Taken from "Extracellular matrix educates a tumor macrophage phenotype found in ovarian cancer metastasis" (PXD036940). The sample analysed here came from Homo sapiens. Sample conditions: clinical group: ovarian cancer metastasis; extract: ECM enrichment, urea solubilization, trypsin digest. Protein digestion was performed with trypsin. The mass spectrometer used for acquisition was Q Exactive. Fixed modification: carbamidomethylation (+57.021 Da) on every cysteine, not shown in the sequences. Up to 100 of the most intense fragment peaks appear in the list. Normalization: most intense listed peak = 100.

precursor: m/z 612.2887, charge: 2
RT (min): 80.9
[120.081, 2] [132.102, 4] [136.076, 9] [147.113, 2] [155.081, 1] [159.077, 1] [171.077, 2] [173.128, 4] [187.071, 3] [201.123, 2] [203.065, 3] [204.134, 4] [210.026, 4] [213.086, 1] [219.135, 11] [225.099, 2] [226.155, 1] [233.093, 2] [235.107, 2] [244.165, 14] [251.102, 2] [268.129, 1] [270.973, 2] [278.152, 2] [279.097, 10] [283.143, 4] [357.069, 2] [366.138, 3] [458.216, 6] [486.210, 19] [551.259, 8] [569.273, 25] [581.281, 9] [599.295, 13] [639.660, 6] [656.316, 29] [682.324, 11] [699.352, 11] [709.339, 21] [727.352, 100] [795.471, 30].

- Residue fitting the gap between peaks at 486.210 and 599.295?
  Subtraction gives 113.085, which matches the residue mass of leucine or isoleucine (L/I) (113.084).

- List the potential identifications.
  HSNFLGAYDSI
Estimated confidence: confident

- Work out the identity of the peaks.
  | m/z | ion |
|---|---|
| 727.352 | b7 |
| 656.316 | b6 |
| 709.339 | b7-H2O |
| 486.210 | b4 |
| 599.295 | b5 |
| 219.135 | y2 |
| 279.097 | int(YD) |
| 581.281 | b5-H2O |
| 136.076 | imm Y |
| 458.216 | a4 |
| 132.102 | y1 |
| 203.065 | int(DS) |
| 235.107 | int(AY) |
| 120.081 | imm F |
| 201.123 | y2-H2O |
| 225.099 | b2 |
| 251.102 | int(YD-CO) |

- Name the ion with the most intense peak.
  Peak m/z 727.352 -> b7: the first 7 residues (HSNFLGA), charge 1+.

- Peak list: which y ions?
  y1 and y2.

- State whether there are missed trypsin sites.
  No missed sites.

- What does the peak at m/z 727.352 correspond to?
  mz=727.352; ion=b7; description=the first 7 residues (HSNFLGA), charge 1+